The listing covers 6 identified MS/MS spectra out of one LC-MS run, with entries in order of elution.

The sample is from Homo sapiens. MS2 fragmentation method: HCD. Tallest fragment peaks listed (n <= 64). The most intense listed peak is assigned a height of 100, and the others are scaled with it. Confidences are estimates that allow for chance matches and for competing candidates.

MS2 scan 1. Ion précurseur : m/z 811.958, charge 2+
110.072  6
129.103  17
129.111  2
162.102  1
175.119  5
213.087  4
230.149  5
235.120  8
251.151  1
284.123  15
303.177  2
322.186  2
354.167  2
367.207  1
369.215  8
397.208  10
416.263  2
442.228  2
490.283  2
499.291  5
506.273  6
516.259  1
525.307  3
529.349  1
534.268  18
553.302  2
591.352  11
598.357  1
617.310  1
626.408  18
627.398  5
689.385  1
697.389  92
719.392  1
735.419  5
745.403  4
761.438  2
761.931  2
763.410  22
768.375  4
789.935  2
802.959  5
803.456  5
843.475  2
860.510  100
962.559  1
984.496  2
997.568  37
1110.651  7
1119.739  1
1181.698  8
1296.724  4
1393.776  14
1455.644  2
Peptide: TKPDAIHPHPLLQR (almost certain, 99%)
Explained intensity: 86%
Fragment ions: 860.510 is y7 | 697.389 is y12^2+ | 997.568 is y8 | 763.410 is b7 | 626.408 is y5 | 534.268 is PDAIH internal | 284.123 is PDA internal | 1393.776 is y12 | 591.352 is y10^2+ | 397.208 is PDAI internal | 235.120 is HP internal | 1181.698 is y10 | 1110.651 is y9 | 110.072 is imm H | 803.456 is precursor-NH3^2+ | 735.419 is a7 | 499.291 is y8^2+ | 230.149 is b2 | 175.119 is y1 | 802.959 is precursor-H2O^2+ | 213.087 is PD internal | 1296.724 is y11 | 745.403 is b7-H2O | 303.177 is y2 | 843.475 is y7-NH3 | 322.186 is AIH internal | 761.438 is y13^2+ | 442.228 is b4 | 416.263 is y3 | 529.349 is y4 | 251.151 is IH internal

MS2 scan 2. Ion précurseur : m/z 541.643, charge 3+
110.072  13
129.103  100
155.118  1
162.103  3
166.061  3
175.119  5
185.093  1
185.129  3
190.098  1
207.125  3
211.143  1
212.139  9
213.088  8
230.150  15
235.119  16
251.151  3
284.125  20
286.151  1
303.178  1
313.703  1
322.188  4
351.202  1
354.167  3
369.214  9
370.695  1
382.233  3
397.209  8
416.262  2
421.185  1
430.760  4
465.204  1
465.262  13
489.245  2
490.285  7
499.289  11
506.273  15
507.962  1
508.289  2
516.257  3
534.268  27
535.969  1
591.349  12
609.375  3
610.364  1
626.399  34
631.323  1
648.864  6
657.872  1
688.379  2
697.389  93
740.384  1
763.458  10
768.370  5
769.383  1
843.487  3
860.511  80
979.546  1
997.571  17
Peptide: TKPDAIHPHPLLQR (almost certain, 99%)
Explained intensity: 72%
Fragment ions: 697.389 is y12^2+ | 860.511 is y7 | 626.399 is y5 | 534.268 is PDAIH internal | 284.125 is PDA internal | 997.571 is y8 | 235.119 is HP internal | 230.150 is b2 | 110.072 is imm H | 465.262 is y12^3+ | 591.349 is y10^2+ | 499.289 is y8^2+ | 763.458 is y6 | 212.139 is b2-H2O | 397.209 is PDAI internal | 213.088 is PD internal | 648.864 is y11^2+ | 175.119 is y1 | 430.760 is y7^2+ | 322.188 is AIH internal | 207.125 is HP-CO internal | 185.129 is AI internal | 609.375 is y5-NH3 | 843.487 is y7-NH3 | 382.233 is y6^2+ | 251.151 is IH internal | 688.379 is y12-H2O^2+ | 416.262 is y3 | 185.093 is PD-CO internal | 303.178 is y2 | 631.323 is PDAIHP internal | 286.151 is y2-NH3 | 313.703 is y5^2+ | 211.143 is PL internal | 507.962 is y13^3+ | 535.969 is precursor-NH3^3+

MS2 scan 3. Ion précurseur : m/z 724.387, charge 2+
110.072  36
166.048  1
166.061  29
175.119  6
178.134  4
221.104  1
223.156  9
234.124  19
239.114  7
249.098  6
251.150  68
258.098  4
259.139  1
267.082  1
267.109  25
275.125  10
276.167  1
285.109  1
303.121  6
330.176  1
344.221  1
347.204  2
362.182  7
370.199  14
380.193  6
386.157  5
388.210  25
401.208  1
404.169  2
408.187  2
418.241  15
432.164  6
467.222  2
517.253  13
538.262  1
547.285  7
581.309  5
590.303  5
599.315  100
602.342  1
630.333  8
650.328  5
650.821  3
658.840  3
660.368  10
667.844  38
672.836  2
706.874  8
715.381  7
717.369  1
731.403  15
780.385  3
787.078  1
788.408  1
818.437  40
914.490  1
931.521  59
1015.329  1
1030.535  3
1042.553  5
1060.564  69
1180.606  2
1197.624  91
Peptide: IHHELSALEAATR (almost certain, 99%)
Explained intensity: 87%
Fragment ions: 599.315 is y11^2+ | 1197.624 is y11 | 1060.564 is y10 | 251.150 is b2 | 931.521 is y9 | 818.437 is y8 | 667.844 is y12^2+ | 110.072 is imm H | 267.109 is HE internal | 388.210 is b3 | 731.403 is y7 | 418.241 is y4 | 370.199 is b3-H2O | 517.253 is b4 | 660.368 is y6 | 275.125 is HH internal | 223.156 is a2 | 630.333 is b5 | 547.285 is y5 | 362.182 is HEL-H2O internal | 239.114 is HE-CO internal | 715.381 is precursor-H2O^2+ | 175.119 is y1 | 249.098 is HE-H2O internal | 380.193 is HEL internal | 1042.553 is y10-H2O | 386.157 is HHE-H2O internal | 658.840 is y12-H2O^2+ | 1030.535 is b9 | 347.204 is y3 | 1180.606 is y11-NH3 | 467.222 is HELS internal | 404.169 is HHE internal | 717.369 is b6 | 602.342 is a5 | 788.408 is b7 | 276.167 is y2 | 914.490 is y9-NH3 | 259.139 is y2-NH3 | 330.176 is y3-NH3

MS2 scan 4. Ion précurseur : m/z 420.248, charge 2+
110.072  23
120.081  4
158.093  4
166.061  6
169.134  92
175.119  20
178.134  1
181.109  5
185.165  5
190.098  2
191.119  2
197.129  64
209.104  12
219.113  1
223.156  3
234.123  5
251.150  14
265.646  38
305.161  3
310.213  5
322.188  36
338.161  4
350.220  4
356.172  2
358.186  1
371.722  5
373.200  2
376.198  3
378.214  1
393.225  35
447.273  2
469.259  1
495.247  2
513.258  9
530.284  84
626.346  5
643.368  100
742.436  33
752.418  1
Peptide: PVIHAFR (almost certain, 99%)
Explained intensity: 95%
Fragment ions: 643.368 is y5 | 169.134 is a2 | 530.284 is y4 | 197.129 is b2 | 265.646 is y4^2+ | 322.188 is y2 | 393.225 is y3 | 742.436 is y6 | 110.072 is imm H | 175.119 is y1 | 251.150 is IH internal | 209.104 is HA internal | 513.258 is y4-NH3 | 371.722 is y6^2+ | 626.346 is y5-NH3 | 310.213 is b3 | 181.109 is HA-CO internal | 350.220 is VIH internal | 120.081 is imm F | 158.093 is y1-NH3 | 223.156 is IH-CO internal | 376.198 is y3-NH3 | 305.161 is y2-NH3 | 356.172 is HAF internal | 191.119 is AF-CO internal | 447.273 is b4 | 219.113 is AF internal | 469.259 is IHAF internal

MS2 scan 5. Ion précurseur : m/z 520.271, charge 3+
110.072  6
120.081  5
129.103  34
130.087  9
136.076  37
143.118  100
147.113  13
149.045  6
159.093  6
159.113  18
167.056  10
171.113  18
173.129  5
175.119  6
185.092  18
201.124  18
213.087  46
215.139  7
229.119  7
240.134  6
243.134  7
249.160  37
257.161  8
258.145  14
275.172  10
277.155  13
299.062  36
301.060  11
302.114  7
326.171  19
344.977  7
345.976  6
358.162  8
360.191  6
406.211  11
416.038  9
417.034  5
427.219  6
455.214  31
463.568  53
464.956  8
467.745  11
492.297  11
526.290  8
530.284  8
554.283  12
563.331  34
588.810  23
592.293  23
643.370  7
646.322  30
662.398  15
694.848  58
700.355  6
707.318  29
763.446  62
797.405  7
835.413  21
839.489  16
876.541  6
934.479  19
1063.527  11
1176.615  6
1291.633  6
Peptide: GLPDLEVKDWMQK (almost certain, 99%)
Explained intensity: 52%
Fragment ions: 143.118 is a2 | 694.848 is y11^2+ | 463.568 is y11^3+ | 129.103 is y1-H2O | 455.214 is PDLE internal | 646.322 is y10^2+ | 707.318 is y5 | 592.293 is y4 | 588.810 is y9^2+ | 835.413 is y6 | 934.479 is y7 | 326.171 is LPD internal | 171.113 is b2 | 258.145 is y2-NH3 | 147.113 is y1 | 554.283 is PDLEV internal | 1063.527 is y8 | 467.745 is y7^2+ | 406.211 is y3 | 275.172 is y2 | 130.087 is y1-NH3 | 358.162 is DLE internal | 257.161 is y2-H2O | 1176.615 is y9 | 1291.633 is y10 | 159.093 is imm W

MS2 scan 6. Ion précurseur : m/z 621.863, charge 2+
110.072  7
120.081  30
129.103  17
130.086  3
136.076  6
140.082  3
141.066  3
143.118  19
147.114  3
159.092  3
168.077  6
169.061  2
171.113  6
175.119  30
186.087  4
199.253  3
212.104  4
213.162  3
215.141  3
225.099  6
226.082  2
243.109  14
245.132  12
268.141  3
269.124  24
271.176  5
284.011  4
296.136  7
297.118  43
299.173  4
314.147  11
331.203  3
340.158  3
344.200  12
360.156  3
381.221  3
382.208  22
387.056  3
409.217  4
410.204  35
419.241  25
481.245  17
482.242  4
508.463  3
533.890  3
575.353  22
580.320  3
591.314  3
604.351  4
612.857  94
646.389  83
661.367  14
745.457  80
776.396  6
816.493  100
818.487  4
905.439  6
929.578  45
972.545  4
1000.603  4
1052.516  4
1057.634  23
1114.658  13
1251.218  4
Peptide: QGGALAVASSLLR (almost certain, 99%)
Explained intensity: 72%
Fragment ions: 816.493 is y8 | 612.857 is precursor-H2O^2+ | 646.389 is y6 | 745.457 is y7 | 929.578 is y9 | 297.118 is b4-NH3 | 410.204 is b5-NH3 | 175.119 is y1 | 1057.634 is y11 | 575.353 is y5 | 143.118 is AV-CO internal | 481.245 is b6-NH3 | 243.109 is b3 | 1114.658 is y12 | 314.147 is b4 | 296.136 is b4-H2O | 225.099 is b3-H2O | 168.077 is b2-H2O | 171.113 is AV internal | 271.176 is y2-NH3 | 409.217 is b5-H2O | 186.087 is b2 | 299.173 is GGAL internal | 1000.603 is y10 | 169.061 is b2-NH3 | 226.082 is b3-NH3